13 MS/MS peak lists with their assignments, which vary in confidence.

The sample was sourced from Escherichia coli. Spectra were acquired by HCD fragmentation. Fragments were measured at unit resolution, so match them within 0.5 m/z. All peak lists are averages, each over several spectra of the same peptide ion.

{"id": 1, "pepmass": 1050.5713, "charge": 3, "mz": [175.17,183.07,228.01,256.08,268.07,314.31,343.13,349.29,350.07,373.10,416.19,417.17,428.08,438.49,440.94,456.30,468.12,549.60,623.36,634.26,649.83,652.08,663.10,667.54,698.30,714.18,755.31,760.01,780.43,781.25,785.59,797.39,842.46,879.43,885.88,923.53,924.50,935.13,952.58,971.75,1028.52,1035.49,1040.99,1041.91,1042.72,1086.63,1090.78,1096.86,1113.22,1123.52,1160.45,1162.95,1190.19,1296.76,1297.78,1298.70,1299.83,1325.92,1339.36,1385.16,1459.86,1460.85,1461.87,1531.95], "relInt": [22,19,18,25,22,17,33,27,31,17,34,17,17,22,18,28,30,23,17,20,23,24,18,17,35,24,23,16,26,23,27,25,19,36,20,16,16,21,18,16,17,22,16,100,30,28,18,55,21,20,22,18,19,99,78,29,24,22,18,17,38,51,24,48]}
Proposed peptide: GSEVLNDLLQPAVVALAYPLYEQLHQIR
P(correct): 90%
Ion assignments: 175.17: y1 | 416.19: y3 | 923.53: y7 | 1086.63: y8 | 1296.76: y10 | 1459.86: y11 | 1040.99: y18++ | 373.10: b4 | 256.08: b3-H2O | 698.30: b7-NH3 | 1297.78: y10 isotope

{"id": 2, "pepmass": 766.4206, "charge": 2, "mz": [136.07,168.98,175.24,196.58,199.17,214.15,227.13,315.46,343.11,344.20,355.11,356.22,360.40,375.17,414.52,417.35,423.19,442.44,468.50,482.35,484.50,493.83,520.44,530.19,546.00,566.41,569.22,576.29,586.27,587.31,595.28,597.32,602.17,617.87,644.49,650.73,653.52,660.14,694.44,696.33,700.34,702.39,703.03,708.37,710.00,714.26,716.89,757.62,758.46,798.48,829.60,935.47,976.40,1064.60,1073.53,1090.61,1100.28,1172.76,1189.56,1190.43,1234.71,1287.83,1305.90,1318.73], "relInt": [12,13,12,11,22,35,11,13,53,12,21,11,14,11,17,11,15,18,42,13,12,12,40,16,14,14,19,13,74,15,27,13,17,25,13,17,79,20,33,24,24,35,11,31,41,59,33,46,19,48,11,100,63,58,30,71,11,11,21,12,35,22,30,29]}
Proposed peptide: IIAGLEHQTSGHIR
P(correct): 99%
Ion assignments: 175.24: y1 | 482.35: y4 | 798.48: y7 | 935.47: y8 | 1064.60: y9 | 1234.71: y11 | 617.87: y11++ | 653.52: y12++ | 710.00: y13++ | 227.13: b2 | 597.32: b6 | 1090.61: b11-NH3 | 199.17: a2 | 468.50: y8++ or b5 | 757.62: prec-H2O++

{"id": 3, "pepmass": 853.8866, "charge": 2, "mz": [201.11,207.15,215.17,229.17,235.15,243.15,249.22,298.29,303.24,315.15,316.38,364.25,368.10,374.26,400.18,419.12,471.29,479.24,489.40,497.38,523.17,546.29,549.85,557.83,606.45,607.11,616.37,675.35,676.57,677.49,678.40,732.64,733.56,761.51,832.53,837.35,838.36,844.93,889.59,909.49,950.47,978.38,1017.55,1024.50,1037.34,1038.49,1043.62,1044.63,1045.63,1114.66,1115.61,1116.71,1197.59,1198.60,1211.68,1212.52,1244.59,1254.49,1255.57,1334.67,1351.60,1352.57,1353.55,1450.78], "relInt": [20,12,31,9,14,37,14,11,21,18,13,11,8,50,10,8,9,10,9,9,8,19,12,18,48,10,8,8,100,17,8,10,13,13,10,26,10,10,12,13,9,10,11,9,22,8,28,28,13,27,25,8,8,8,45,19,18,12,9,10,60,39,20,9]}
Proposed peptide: IEIPGC[Carbamidomethyl]SLC[Carbamidomethyl]MGN[Deamidated]QAR
P(correct): 99%
Ion assignments: 374.26: y3 | 489.40: y4 | 546.29: y5 | 837.35: y7 | 419.12: y7++ | 950.47: y8 | 1037.34: y9 | 1197.59: y10 | 1254.49: y11 | 1351.60: y12 | 676.57: y12++ | 243.15: b2 | 229.17: y2-NH3 | 471.29: y4-H2O | 215.17: a2 | 844.93: prec-H2O++ | 838.36: y7 isotope | 1038.49: y9 isotope | 1198.60: y10 isotope | 1255.57: y11 isotope | 1352.57: y12 isotope

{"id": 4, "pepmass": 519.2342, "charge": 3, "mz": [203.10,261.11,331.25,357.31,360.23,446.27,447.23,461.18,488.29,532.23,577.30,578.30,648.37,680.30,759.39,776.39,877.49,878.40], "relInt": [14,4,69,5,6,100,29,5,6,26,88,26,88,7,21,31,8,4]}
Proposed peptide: MAAEEFTQAMN[Deamidated]GVR
P(correct): 99%
Ion assignments: 331.25: y3 | 446.27: y4 | 577.30: y5 | 648.37: y6 | 776.39: y7 | 877.49: y8 | 203.10: b2 | 532.23: b5 | 759.39: y7-NH3 | 447.23: y4 isotope | 578.30: y5 isotope | 878.40: y8 isotope

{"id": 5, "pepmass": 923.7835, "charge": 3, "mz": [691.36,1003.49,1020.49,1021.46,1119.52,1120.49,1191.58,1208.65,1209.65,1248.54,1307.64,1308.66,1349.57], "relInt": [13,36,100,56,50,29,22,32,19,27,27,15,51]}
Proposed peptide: QLAAVAHSLEMGVLTEVSNEEEQER
P(correct): 90%
Ion assignments: 1119.52: y9 | 1248.54: y10 | 1349.57: y11 | 691.36: b7 | 1208.65: b12 | 1307.64: b13 | 1191.58: b12-NH3 | 1003.49: b10-NH3 or y8-NH3 | 1020.49: y8 or b10 | 1120.49: y9 isotope | 1209.65: b12 isotope | 1308.66: b13 isotope

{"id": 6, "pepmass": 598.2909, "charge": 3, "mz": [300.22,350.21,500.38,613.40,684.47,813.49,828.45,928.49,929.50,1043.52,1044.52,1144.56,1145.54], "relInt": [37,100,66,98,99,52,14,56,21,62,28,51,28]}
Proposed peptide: ADYVSITDDEAL[Label:13C(6)]EAFK
P(correct): 90%
Ion assignments: 613.40: y5 | 684.47: y6 | 813.49: y7 | 928.49: y8 | 1043.52: y9 | 1144.56: y10 | 350.21: b3 | 929.50: y8 isotope | 1044.52: y9 isotope | 1145.54: y10 isotope

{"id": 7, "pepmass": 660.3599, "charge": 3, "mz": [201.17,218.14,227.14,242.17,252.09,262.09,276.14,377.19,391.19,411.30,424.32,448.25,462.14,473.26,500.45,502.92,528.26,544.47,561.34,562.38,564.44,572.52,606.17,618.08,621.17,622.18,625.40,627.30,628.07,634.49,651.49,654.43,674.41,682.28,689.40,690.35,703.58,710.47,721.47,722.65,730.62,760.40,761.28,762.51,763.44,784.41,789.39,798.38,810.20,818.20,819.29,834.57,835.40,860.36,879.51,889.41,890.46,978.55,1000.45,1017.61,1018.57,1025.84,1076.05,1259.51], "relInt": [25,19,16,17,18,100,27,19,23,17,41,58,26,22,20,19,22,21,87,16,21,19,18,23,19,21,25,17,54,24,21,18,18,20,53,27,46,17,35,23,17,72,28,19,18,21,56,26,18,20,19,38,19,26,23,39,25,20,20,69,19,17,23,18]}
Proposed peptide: KAAFPL[Label:13C(6)]SLQQEAQIADSR
P(correct): 99%
Ion assignments: 262.09: y2 | 377.19: y3 | 448.25: y4 | 561.34: y5 | 689.40: y6 | 760.40: y7 | 889.41: y8 | 1017.61: y9 | 634.49: b6 | 721.47: b7 | 834.57: b8 | 500.45: y9-H2O++ | 564.44: y10-H2O++ | 654.43: prec-H2O+++ | 562.38: y5 isotope | 690.35: y6 isotope | 761.28: y7 isotope | 835.40: b8 isotope | 1018.57: y9 isotope

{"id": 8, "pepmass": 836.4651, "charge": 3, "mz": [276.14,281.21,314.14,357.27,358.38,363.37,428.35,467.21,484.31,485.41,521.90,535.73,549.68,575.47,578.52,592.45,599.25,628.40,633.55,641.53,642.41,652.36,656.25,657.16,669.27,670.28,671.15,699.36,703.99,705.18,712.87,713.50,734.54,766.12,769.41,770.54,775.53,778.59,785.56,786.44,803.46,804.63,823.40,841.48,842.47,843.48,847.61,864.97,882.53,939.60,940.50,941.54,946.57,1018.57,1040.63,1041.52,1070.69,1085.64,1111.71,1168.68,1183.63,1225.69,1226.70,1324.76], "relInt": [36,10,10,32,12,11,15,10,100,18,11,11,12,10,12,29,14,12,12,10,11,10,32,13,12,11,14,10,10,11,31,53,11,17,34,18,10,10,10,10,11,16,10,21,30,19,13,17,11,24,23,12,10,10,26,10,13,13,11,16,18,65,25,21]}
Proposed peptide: FQQAGHKPVAL[Label:13C(6)]VGGATGL[Label:13C(6)]IGDPSFK
P(correct): 90%
Ion assignments: 882.53: y8 | 939.60: y9 | 1040.63: y10 | 1111.71: y11 | 1168.68: y12 | 1225.69: y13 | 1324.76: y14 | 276.14: b2 | 669.27: b6 | 1183.63: b11 | 592.45: b11++ | 734.54: b15++ | 713.50: y15-H2O++ | 652.36: b6-NH3 | 804.63: b17-H2O++ | 769.41: a7 | 1041.52: y10 isotope | 1226.70: y13 isotope

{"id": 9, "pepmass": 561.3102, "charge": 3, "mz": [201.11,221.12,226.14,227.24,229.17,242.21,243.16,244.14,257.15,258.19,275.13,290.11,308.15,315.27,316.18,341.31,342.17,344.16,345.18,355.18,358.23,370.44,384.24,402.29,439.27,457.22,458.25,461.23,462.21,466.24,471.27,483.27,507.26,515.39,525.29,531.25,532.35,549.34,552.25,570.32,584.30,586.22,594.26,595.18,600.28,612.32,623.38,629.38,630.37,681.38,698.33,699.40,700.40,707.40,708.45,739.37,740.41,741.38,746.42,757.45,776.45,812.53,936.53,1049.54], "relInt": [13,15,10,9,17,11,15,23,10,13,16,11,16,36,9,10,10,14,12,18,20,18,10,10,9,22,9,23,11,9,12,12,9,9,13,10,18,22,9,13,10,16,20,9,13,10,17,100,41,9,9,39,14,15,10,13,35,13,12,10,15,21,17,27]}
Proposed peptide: LN[Deamidated]EVIELLQPAWQK
P(correct): 99%
Ion assignments: 275.13: y2 | 461.23: y3 | 532.35: y4 | 629.38: y5 | 315.27: y5++ | 757.45: y6 | 229.17: b2 | 358.23: b3 | 457.22: b4 | 570.32: b5 | 699.40: b6 | 812.53: b7 | 257.15: y2-H2O | 258.19: y2-NH3 | 612.32: y5-NH3 | 740.41: y6-NH3 | 439.27: b4-H2O | 681.38: b6-H2O | 201.11: a2 | 458.25: b4 isotope | 630.37: y5 isotope | 700.40: b6 isotope | 741.38: y6-NH3 isotope

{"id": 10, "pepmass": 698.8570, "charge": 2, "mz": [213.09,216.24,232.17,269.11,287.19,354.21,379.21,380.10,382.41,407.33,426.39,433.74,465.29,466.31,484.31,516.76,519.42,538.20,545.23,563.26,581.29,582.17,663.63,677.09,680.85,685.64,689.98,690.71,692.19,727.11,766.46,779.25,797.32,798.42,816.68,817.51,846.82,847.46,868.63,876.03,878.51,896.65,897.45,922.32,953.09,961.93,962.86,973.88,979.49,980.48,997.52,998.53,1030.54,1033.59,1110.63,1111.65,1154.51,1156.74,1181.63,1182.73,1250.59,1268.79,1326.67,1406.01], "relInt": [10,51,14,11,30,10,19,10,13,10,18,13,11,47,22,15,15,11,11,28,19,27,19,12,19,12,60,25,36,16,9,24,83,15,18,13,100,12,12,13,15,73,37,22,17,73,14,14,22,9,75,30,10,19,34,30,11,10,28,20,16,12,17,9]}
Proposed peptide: QSALTVSETTFGR
P(correct): 99%
Ion assignments: 232.17: y2 | 379.21: y3 | 581.29: y5 | 797.32: y7 | 896.65: y8 | 997.52: y9 | 1110.63: y10 | 1181.63: y11 | 1268.79: y12 | 216.24: b2 | 287.19: b3 | 878.51: y8-H2O | 979.49: y9-H2O | 269.11: b3-H2O | 484.31: b5-NH3 | 689.98: prec-H2O++ | 897.45: y8 isotope | 998.53: y9 isotope | 1111.65: y10 isotope | 1182.73: y11 isotope

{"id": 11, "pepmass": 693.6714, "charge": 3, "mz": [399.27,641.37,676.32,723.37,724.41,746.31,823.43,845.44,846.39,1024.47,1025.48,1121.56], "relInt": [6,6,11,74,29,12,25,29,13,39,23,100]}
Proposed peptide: LVC[Carbamidomethyl]ATNADLPAMVNEGTFR
P(correct): 60%
Competing matches: another sequence or form 40%
Ion assignments: 723.37: y6 | 1024.47: y9 | 1121.56: y10 | 845.44: b8 | 641.37: b6-H2O | 724.41: y6 isotope | 846.39: b8 isotope | 1025.48: y9 isotope

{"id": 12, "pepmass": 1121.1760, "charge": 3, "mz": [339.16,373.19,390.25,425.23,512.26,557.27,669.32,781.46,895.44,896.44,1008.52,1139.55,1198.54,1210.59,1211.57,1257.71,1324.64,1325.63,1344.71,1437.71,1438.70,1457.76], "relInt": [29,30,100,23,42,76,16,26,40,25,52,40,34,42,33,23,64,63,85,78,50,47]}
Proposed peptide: ATTTAEC[Carbamidomethyl]LTQETMDYHALNAMLNLYDSAGR
P(correct): 90%
Ion assignments: 390.25: y4 | 781.46: y7 | 895.44: y8 | 1008.52: y9 | 1139.55: y10 | 1210.59: y11 | 1324.64: y12 | 1437.71: y13 | 1257.71: y22++ | 373.19: y4-NH3 | 557.27: b6-H2O | 896.44: y8 isotope | 1211.57: y11 isotope | 1325.63: y12 isotope

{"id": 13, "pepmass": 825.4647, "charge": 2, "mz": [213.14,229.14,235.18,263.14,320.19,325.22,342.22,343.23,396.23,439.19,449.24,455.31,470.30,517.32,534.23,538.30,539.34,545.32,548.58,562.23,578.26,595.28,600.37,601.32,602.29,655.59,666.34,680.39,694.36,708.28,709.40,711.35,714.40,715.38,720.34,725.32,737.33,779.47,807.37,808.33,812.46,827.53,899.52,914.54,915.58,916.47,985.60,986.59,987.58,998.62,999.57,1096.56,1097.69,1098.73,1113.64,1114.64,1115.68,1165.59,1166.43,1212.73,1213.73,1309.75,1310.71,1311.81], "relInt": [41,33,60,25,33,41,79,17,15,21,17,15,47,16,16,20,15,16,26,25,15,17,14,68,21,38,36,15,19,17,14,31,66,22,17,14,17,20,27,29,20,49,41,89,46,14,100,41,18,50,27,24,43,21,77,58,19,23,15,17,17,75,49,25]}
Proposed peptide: LDNPIVVSPDIGGVVR
P(correct): 90%
Ion assignments: 600.37: y6 | 812.46: y8 | 899.52: y9 | 998.62: y10 | 1097.69: y11 | 711.35: y14++ | 229.14: b2 | 325.22: b3-H2O | 999.57: y10 isotope | 1098.73: y11 isotope